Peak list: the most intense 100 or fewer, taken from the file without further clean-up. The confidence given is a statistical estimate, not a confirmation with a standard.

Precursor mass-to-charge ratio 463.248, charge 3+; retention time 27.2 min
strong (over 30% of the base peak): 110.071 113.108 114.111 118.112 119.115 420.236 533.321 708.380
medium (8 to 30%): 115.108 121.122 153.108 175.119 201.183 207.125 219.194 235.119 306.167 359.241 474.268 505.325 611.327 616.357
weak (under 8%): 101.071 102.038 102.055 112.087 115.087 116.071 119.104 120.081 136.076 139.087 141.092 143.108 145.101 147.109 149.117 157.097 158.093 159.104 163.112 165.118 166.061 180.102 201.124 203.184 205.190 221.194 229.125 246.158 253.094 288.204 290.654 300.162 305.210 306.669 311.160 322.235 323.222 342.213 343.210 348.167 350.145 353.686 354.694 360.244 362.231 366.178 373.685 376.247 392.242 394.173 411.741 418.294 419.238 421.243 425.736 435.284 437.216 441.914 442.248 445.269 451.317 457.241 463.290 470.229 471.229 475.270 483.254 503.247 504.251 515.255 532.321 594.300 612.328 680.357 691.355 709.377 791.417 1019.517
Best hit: (+304.21)-DLM(+15.99)PHDLAR
Confidence: almost certain, 99%
Other candidates: none in contention
Chemical formula: C52[13C]7H98N17[15N]O18S; Bond coverage: 8 of 8; Protein match: Trifunctional enzyme subunit beta, mitochondrial (HADHB, A0A452FZ72); Location: 74-82; Taxon: Capra hircus
Identified fragments: 110.071 (Imm-H) | 112.087 (Imm-R-17) | 113.108 (reporter) | 114.111 (reporter) | 115.108 (reporter) | 118.112 (reporter) | 119.104 (reporter) | 119.115 (reporter) | 121.122 (reporter) | 158.093 (y1-17) | 175.119 (y1) | 207.125 (int PH-28) | 229.125 (y4-17^2) | 235.119 (int PH) | 246.158 (y2) | 253.094 (int HD) | 306.167 (y5^2) | 306.669 (y5^2 M+1) | 342.213 (y3-17) | 350.145 (int PHD) | 354.694 (y6^2) | 359.241 (y3) | 360.244 (y3 M+1) | 366.178 (int HDL) | 392.242 (a1) | 420.236 (b1) | 421.243 (b1 M+1) | 437.216 (int HDLA) | 441.914 (precursor-64^3) | 442.248 (precursor-64^3 M+1) | 474.268 (y4) | 475.270 (y4 M+1) | 505.325 (a2) | 515.255 (b6^2) | 533.321 (b2) | 594.300 (y5-17) | 611.327 (y5) | 612.328 (y5 M+1) | 680.357 (b3) | 691.355 (y6-17) | 708.380 (y6) | 709.377 (y6 M+1) | 791.417 (y7-64)

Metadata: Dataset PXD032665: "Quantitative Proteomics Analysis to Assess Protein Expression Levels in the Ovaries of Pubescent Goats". The sample was obtained from Capra hircus. Recorded for this sample: strain: Anhui white goat; material: ovary; itraq mix: prepubertal and pubertal ovaries. Proteolysis: trypsin. Spectra from Q Exactive HF.